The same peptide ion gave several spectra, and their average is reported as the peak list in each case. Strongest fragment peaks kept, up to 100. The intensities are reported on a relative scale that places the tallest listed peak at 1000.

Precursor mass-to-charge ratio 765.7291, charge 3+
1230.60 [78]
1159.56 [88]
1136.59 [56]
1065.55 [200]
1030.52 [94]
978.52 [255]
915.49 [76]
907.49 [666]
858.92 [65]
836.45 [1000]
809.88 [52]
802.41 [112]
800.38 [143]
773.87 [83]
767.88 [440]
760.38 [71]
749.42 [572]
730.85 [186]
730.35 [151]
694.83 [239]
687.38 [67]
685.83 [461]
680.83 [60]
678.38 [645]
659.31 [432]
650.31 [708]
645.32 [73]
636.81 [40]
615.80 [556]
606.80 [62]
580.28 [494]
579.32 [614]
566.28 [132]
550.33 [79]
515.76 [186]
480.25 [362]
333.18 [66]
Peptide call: VLTHVHDLDEASAASAVVFASR [secure, 99%]
Calculated mass: 2294.1655 Da | Backbone bonds with an ion: 15 of 21
Annotation:
| m/z | ion |
|---|---|
| 333.18 | y3 |
| 480.25 | y4 |
| 515.76 | b9²⁺ |
| 550.33 | b5 |
| 579.32 | y5 |
| 580.28 | b10²⁺ |
| 606.80 | b11-H2O²⁺ |
| 615.80 | b11²⁺ |
| 650.31 | b12-H2O²⁺ |
| 659.31 | b12²⁺ |
| 678.38 | y6 |
| 685.83 | b13-H2O²⁺ |
| 687.38 | b6 |
| 694.83 | b13²⁺ |
| 730.35 | b14²⁺ |
| 730.85 | b14²⁺ 13C |
| 749.42 | y7 |
| 773.87 | b15²⁺ |
| 800.38 | b16-H2O²⁺ |
| 802.41 | b7 |
| 836.45 | y8 |
| 858.92 | b17²⁺ |
| 907.49 | y9 |
| 915.49 | b8 |
| 978.52 | y10 |
| 1030.52 | b9 |
| 1065.55 | y11 |
| 1136.59 | y12 |
| 1159.56 | b10 |
| 1230.60 | b11 |

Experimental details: The biological source of the sample is Zea mays. Fragmentation type: CID.